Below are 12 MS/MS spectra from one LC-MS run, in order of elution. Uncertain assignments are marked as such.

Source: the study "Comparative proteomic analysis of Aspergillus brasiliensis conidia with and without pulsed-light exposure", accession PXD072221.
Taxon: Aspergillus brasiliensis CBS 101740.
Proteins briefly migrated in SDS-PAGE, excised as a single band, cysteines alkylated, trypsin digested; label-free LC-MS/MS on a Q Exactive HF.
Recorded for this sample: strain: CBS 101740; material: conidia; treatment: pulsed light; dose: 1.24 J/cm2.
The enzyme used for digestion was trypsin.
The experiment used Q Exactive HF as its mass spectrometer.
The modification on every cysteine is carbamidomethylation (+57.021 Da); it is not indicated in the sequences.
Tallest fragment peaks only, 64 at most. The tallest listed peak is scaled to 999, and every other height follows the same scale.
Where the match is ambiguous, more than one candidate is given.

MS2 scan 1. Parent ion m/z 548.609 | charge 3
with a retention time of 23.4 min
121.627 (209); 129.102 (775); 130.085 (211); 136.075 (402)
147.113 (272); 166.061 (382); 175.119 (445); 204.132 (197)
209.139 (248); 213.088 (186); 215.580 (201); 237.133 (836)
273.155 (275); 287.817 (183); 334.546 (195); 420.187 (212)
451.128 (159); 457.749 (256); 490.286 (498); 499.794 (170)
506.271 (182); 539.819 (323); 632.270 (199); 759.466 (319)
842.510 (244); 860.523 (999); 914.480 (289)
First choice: GSKM(+15.99)PDPPGEVGNLTK selected as M+1 (confidence 90%)
Modified residues: oxidation on M4 | Formula: C69H115N19O25S | Calculated mass: 1641.8032 Da | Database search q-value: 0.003 | From protein: Uncharacterized protein (ASPBRDRAFT_191808, A0A1L9UV60) | Location: 96-111 | Observed mass: 1642.805 Da (M+1 peak)
What each peak is: y1-H2O 129.102; y1-NH3 130.085; y1 147.113; b3 273.155; b4 420.187; y9 2+ 457.749; y10 2+ 506.271; b6 632.270; y9 914.480

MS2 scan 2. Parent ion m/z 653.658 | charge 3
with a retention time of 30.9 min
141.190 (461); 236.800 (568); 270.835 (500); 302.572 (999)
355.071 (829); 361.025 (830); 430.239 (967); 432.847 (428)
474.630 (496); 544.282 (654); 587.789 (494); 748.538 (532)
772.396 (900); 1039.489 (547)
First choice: IARQEIDDSSADLNPTGR selected as M+1 (confidence 60%)
Observed mass: 1957.952 Da (M+1 peak)
What each peak is: y4 430.239; y5 544.282; y7 772.396

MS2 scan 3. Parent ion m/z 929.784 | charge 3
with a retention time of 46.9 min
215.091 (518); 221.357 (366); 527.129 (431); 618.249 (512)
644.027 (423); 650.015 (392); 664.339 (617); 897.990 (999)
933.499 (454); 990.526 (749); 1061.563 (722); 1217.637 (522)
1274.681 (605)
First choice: SM(+15.99)QKENEYGSTAVAGGVAGGVIGQQGFK selected as M+1 (confidence 45%); else SM(+15.99)QKEN(+0.98)EYGSTAVAGGVAGGVIGQQGFK (confidence 10%)
The 1 Da shift has two readings: isotope or deamidation.
Observed mass: 2786.330 Da (M+1 peak)
What each peak is, taking the likeliest candidate: y6 664.339; y9 933.499; y10 990.526; y11 1061.563; y13 1217.637; y14 1274.681

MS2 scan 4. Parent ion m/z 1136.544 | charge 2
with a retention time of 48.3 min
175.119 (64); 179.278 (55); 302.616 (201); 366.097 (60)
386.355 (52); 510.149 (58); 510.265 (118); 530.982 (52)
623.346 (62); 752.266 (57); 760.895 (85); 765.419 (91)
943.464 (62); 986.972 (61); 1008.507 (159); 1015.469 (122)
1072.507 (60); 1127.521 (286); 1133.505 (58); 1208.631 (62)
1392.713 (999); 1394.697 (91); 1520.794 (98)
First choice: EIGSSM(+31.99)DKPSSINEAAITSFR (confidence 80%)
Observed mass: 2271.073 Da
What each peak is: y1 175.119; internal SM(+31.99)D 366.097; y4 510.265; y5 623.346; b7 752.266; y14 2+ 760.895; y7 765.419; y17 2+ 943.464; y18 2+ 986.972; y9 1008.507; y19 2+ 1015.469; precursor-H2O 2+ 1127.521; y11 1208.631; y13 1392.713; y14 1520.794

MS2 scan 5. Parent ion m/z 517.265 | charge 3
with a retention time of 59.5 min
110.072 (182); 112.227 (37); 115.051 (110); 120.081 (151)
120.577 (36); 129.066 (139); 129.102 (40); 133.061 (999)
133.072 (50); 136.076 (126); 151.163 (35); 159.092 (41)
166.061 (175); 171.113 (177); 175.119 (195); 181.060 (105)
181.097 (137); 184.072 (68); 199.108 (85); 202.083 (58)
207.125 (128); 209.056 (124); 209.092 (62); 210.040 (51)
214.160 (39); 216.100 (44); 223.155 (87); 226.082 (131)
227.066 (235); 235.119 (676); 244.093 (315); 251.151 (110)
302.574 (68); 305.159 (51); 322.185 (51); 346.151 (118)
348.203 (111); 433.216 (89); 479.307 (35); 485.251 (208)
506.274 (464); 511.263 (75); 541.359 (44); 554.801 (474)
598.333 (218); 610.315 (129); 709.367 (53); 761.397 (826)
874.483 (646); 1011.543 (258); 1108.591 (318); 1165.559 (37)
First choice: N(+0.98)QPTPHIYLYFR (confidence 70%); else NQ(+0.98)PTPHIYLYFR (confidence 20%)
From protein: Uncharacterized protein (ASPBRDRAFT_113811, A0A1L9V2W0) | Location: 22-33 | Observed mass: 1548.773 Da
What each peak is, taking the likeliest candidate: immonium H 110.072; immonium F 120.081; immonium Y 136.076; internal PT-CO 171.113; y1 175.119; internal PT-H2O 181.097; internal PT 199.108; internal PH-CO 207.125; a2 216.100; internal HI-CO 223.155; b2-H2O 226.082; b2-NH3 227.066; internal PH 235.119; b2 244.093; internal HI 251.151; y2-NH3 305.159; y2 322.185; internal PHI 348.203; internal PTPH 433.216; y3 485.251; y7 2+ 506.274; precursor-H2O 3+ 511.263; y8 2+ 554.801; y4 598.333; y11-NH3 2+ 709.367; y5 761.397; y6 874.483; y7 1011.543; y8 1108.591

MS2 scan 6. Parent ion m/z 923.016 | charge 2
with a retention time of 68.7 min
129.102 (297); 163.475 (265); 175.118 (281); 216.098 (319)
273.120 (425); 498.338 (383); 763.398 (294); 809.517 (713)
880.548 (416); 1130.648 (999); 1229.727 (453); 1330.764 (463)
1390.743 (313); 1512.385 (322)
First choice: SQGIQTVSYAPLTPIIR selected as M+1 (confidence 98%)
Modified residues: none | Formula: C83H138N22O25 | Calculated mass: 1843.0203 Da | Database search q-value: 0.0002 | From protein: D-xylose reductase [NAD(P)H] (ASPBRDRAFT_151794, A0A1L9UMX8) | Location: 193-209 | Observed mass: 1844.017 Da (M+1 peak)
What each peak is: y1 175.118; b2 216.098; b3 273.120; y4 498.338; y7 809.517; y8 880.548; y10 1130.648; y11 1229.727; y12 1330.764

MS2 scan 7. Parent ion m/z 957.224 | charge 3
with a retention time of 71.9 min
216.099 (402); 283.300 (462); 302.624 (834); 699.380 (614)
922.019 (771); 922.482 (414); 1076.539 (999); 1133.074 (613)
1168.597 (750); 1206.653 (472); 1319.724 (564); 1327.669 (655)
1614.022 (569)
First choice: KVQVSLLGVTPQGQLIASVLHPNGNVAK selected as M+2 (confidence 60%)
Observed mass: 2868.650 Da (M+2 peak)
What each peak is: y7 699.380; y18 2+ 922.019; y12 1206.653; y13 1319.724

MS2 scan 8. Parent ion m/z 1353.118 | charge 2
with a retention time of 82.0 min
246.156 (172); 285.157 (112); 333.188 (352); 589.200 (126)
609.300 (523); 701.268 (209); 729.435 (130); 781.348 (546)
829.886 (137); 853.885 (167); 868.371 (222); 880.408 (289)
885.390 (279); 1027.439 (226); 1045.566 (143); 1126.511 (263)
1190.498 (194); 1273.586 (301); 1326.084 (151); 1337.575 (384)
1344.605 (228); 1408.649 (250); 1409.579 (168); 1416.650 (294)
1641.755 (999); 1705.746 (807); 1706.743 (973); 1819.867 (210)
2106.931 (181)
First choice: AIINGEGDDLPEAAFYM(+15.99)VGDFESAR selected as M+2 (confidence 90%)
Modified residues: oxidation on M17 | Formula: C118H175N29O42S | Calculated mass: 2702.2170 Da | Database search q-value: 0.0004 | From protein: ATP synthase subunit beta (ASPBRDRAFT_228390, A0A1L9UZR1) | Location: 480-504 | Observed mass: 2704.221 Da (M+2 peak)
What each peak is: y2 246.156; internal ING 285.157; y3 333.188; y5 609.300; y7 781.348; b9-NH3 868.371; y8 880.408; b9 885.390; y9 1027.439; y10-CH4SO 1126.511; y10 1190.498; y11-CH4SO 1273.586; y11 1337.575; y15-CH4SO 1641.755; y15 1705.746; y15 13C 1706.743

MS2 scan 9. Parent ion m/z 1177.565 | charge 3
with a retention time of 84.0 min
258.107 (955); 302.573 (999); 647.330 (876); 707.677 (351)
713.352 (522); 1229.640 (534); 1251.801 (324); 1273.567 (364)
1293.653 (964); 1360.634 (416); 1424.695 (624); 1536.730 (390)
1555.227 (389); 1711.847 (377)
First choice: GAEVTGFSN(+0.98)LEEDQVQLSSIMPFM(+15.99)LEDELKR selected as M+1 (confidence 35%); else GAEVTGFSNLEEDQ(+0.98)VQLSSIMPFM(+15.99)LEDELKR selected as M+1 (confidence 10%); else GAEVTGFSNLEEDQVQ(+0.98)LSSIMPFM(+15.99)LEDELKR selected as M+1 (confidence 10%)
Observed mass: 3529.673 Da (M+1 peak)
What each peak is, taking the likeliest candidate: b3 258.107; y10 2+ 647.330; y10 1293.653; y11 1424.695; y26 2+ 1536.730; y14 1711.847

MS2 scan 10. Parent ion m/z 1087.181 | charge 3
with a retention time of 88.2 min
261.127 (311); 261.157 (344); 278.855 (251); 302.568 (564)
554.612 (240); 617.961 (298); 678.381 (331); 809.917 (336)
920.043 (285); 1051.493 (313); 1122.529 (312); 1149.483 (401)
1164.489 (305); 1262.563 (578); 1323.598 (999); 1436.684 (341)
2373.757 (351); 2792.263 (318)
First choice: IFLEDEETDGIIM(+15.99)IGEIGGSAEEDAAEFLK selected as M+2 (confidence 90%)
Modified residues: oxidation on M13 | Formula: C142H221N31O54S | Calculated mass: 3256.5221 Da | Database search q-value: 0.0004 | From protein: Succinate--CoA ligase [ADP-forming] subunit alpha, mitochondrial (ASPBRDRAFT_132758, A0A1L9UAY3) | Location: 230-259 | Observed mass: 3258.521 Da (M+2 peak)
What each peak is: internal IM(+15.99) 261.127; b2 261.157; y6 678.381; y9 1051.493; y10 1122.529; b10 1149.483; b11 1262.563; y13 1323.598; y14 1436.684

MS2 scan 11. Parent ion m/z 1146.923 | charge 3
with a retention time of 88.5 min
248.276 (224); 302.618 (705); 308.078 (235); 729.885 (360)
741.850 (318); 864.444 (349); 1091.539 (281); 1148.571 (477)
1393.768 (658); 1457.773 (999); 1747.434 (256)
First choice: TAGYEVLNSFVNNAAIDSIPLVGNLSDVM(+15.99)LQR selected as M+2 (confidence 55%)
Observed mass: 3437.747 Da (M+2 peak)
What each peak is: y9 1091.539; y10 1148.571; y13 1457.773

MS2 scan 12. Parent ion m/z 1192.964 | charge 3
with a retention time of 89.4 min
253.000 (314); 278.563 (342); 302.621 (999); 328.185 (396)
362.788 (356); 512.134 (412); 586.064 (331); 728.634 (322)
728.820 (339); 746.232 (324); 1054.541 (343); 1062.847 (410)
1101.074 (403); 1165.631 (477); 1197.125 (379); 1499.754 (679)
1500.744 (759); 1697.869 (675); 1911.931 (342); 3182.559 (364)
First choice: VLDSTSIMELGEVPGHLVVVGGGYIGVEFGQLFR selected as M+2 (confidence 60%)
Observed mass: 3575.870 Da (M+2 peak)
What each peak is: b3 328.185; y10 1165.631; y14 1499.754; y16 1697.869